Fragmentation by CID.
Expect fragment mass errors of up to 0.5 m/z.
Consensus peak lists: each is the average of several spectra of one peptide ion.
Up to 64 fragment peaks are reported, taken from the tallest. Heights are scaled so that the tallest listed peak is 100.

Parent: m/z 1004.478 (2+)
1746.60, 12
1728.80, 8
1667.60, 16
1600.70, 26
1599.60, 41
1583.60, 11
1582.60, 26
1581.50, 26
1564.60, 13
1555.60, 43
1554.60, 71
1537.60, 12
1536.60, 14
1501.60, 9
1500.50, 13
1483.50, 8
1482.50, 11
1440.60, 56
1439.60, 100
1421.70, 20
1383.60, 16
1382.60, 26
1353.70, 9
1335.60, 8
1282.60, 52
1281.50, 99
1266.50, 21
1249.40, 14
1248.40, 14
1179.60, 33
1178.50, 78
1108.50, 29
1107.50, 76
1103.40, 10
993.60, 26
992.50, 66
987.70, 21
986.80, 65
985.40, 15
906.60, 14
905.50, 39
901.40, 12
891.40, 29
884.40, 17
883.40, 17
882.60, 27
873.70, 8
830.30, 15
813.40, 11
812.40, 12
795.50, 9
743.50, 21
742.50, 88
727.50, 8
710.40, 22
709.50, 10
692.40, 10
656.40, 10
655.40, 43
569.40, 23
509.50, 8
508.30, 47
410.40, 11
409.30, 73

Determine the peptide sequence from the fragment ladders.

The neutral mass is 2006.941 Da for the 2+ precursor at m/z 1004.478.

y series (read from the C-terminus; start 19.018, water plus a proton):
y ion 409.30: +390.28 = a gap that this step does not resolve
y ion 508.30: +99.00 = V
y ion 655.40: +147.10 = F
y ion 742.50: +87.10 = S
y ion 905.50: +163.00 = Y
y ion 992.50: +87.00 = S
y ion 1107.50: +115.00 = D
y ion 1178.50: +71.00 = A
y ion 1281.50: +103.00 = C
y ion 1382.60: +101.10 = T
y ion 1439.60: +57.00 = G
y ion 1554.60: +115.00 = D
y ion 1667.60: +113.00 = L/I
Beyond the last y ion, up to the whole peptide (MH+): 340.35 = a gap that this step does not resolve

Take a proton (1.007) as the start and read the b series from the N-terminus:
b ion 569.40: +568.39 = a gap that this step does not resolve
b ion 727.50: +158.10 = a gap, perhaps A + S, or G + T
b ion 830.30: +102.80 = C
b ion 901.40: +71.10 = A
b ion 1103.40: +202.00 = a gap, perhaps A + M, or C + V, or D + S, or T + T
b ion 1266.50: +163.10 = Y
b ion 1353.70: +87.20 = S
b ion 1599.60: +245.90 = a gap, perhaps D + M, or F + V, or M(+15.99) + V
Step from the final b ion to the whole peptide (MH+ - H2O): 390.34 = a gap that this step does not resolve

These steps get as far as [340.35]LDGTCADSYSFV[390.28], leaving the gaps open. L = Leu or Ile.

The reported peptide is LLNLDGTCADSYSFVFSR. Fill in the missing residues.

LLN weighs 340.211, for the gap of 340.35.
FSR weighs 390.202, for the gap of 390.28.
The whole peptide comes to 2006.941 Da, against 2006.941 measured.

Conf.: 0.99
Annotated peaks:
409.30	y3
508.30	y4
655.40	y5
742.50	y6
905.50	y7
992.50	y8
1107.50	y9
1178.50	y10
1281.50	y11
1382.60	y12
1439.60	y13
1554.60	y14
1667.60	y15
891.40	y16++
569.40	b5
727.50	b7
830.30	b8
901.40	b9
1103.40	b11
1266.50	b12
1353.70	b13
1599.60	b15
1421.70	y13-H2O
1536.60	y14-H2O
709.50	b7-H2O
710.40	b7-NH3
812.40	b8-H2O
1335.60	b13-H2O
1728.80	b16-H2O
410.40	y3 M+1
656.40	y5 M+1
743.50	y6 M+1
906.60	y7 M+1
993.60	y8 M+1
1108.50	y9 M+1
1179.60	y10 M+1
1282.60	y11 M+1
1383.60	y12 M+1
1440.60	y13 M+1
1555.60	y14 M+1
1600.70	b15 M+1